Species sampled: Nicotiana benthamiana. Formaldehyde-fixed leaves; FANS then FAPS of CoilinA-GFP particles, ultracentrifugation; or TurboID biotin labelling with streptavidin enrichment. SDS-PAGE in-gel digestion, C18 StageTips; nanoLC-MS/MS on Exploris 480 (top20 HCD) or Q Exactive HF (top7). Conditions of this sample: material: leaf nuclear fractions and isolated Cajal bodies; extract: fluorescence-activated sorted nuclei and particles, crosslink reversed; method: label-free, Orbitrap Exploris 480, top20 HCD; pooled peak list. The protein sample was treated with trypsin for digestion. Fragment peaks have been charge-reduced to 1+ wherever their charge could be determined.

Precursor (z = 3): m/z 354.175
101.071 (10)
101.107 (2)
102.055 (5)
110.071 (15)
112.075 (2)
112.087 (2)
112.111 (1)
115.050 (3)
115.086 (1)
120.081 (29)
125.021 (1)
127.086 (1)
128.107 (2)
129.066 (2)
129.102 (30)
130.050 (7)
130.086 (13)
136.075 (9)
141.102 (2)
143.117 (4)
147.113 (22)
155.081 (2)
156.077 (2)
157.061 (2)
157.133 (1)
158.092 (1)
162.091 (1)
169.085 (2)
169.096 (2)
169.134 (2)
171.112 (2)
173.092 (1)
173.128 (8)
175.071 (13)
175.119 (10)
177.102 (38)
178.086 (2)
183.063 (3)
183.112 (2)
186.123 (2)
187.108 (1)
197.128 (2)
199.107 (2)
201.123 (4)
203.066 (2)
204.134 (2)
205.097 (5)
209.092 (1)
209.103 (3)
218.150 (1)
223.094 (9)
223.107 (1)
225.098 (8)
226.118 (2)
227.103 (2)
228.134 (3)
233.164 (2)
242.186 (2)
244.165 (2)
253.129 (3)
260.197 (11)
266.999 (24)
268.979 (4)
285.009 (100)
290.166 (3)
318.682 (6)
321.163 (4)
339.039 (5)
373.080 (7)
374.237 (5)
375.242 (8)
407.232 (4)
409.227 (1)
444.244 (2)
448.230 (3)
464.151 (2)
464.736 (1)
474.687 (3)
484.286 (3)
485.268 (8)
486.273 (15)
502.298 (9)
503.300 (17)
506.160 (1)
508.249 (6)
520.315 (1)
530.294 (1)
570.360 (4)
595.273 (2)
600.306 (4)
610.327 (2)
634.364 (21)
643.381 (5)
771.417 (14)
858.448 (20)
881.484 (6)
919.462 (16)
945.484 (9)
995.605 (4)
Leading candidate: DSSHNLM(+15.99)LK
Assignment confidence: 99%
Modifications: oxidation on M7
Share of listed intensity explained: 28%
Cleavages seen: 8 of 8
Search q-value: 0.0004
Protein: THO complex subunit 5B (LOC107824388, A0A1S4CZP7)
Location: 149-157
Observed mass: 1059.503 Da
Annotated peaks: 101.11 = immonium K; 110.07 = immonium H; 129.10 = y1-H2O; 130.09 = y1-NH3; 147.11 = y1; 175.07 = a2; 203.07 = b2; 242.19 = y2-H2O; 260.20 = y2; 407.23 = y3; 464.74 = y8-NH3^2+; 520.32 = y4; 570.36 = y5-CH4SO; 634.36 = y5; 771.42 = y6; 858.45 = y7; 881.48 = y8-CH4SO; 945.48 = y8